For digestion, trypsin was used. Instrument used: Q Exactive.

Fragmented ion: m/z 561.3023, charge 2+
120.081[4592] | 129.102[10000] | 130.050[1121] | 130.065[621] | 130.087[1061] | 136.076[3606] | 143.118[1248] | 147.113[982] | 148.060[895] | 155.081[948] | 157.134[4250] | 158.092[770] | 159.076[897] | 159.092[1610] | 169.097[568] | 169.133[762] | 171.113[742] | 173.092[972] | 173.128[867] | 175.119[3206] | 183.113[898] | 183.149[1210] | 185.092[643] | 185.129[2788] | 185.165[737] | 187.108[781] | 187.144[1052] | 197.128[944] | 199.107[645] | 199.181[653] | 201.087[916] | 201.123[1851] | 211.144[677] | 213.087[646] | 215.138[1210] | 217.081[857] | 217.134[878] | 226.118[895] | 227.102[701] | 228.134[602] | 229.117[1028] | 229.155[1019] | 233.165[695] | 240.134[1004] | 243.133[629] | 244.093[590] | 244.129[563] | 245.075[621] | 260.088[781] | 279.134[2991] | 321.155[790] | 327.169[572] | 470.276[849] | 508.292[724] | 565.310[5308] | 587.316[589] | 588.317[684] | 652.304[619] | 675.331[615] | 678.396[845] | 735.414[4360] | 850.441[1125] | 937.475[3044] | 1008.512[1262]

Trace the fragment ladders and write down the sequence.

The neutral mass is 1120.590 Da for the 2+ precursor at m/z 561.3023.

In the y series, reading runs from the C-terminus and begins at water plus a proton (19.018):
y1 175.119: +156.101 = R
y? 508.292: +333.173 = unidentified residues
y? 565.310: +57.018 = G
y? 678.396: +113.086 = L/I
y? 735.414: +57.018 = G
y? 850.441: +115.027 = D
y? 937.475: +87.034 = S
y? 1008.512: +71.037 = A
Going from the last y ion to the whole peptide (MH+): 113.09 = L/I

Combined: LASDGLG(333.173 Da)R. These steps give only the mass of each gap. Mass does not tell L from I, so L stands for either.

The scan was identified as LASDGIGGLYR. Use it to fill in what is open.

Gap 333.173 -> GLY (333.169)
Calculated mass 1120.588 Da; observed 1120.590 Da.

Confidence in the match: 0.99
Matched peaks: imm. Y = 136.076, a2 = 157.134, y1-NH3 = 158.092, y1 = 175.119, b2 = 185.129, internal GIG = 228.134, internal SDG = 260.088, y2-NH3 = 321.155, y4 = 508.292, y5 = 565.310, y6 = 678.396, y7 = 735.414, y8 = 850.441, y9 = 937.475, y10 = 1008.512